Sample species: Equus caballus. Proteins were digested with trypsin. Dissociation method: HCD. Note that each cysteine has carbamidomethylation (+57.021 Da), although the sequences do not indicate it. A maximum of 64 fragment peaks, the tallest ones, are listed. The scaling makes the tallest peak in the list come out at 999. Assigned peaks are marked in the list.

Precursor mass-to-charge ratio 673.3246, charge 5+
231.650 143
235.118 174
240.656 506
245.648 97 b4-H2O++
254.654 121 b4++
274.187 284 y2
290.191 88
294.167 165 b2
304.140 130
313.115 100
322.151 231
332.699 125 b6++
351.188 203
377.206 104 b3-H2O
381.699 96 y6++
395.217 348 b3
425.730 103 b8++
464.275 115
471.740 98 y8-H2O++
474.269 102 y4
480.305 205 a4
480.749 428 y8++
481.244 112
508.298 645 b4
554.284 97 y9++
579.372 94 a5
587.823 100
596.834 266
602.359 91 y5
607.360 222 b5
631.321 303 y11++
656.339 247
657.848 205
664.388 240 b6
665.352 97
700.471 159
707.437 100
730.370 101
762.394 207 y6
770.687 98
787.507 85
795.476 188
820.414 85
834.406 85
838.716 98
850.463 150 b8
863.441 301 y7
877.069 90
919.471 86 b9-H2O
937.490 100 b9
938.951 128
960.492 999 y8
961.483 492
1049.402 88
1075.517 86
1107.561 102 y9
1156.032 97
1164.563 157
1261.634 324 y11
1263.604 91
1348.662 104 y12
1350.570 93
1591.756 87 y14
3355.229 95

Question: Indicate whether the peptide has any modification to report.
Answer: No reportable modification.

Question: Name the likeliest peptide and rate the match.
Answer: RHTIVGADSVQCYHFGWSPGFPTCKAEVR
Chance of being right: 0.99

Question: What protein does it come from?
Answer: Complement factor H (CFH, F7E3H8), residues 608 to 636.

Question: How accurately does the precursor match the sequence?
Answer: The deviation from the calculated m/z of 673.3247 is -0.2 ppm.

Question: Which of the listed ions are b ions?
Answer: b2, b3, b4, b5, b6, b8 and b9.

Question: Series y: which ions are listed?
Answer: y2, y4, y5, y6, y7, y8, y9, y11, y12 and y14.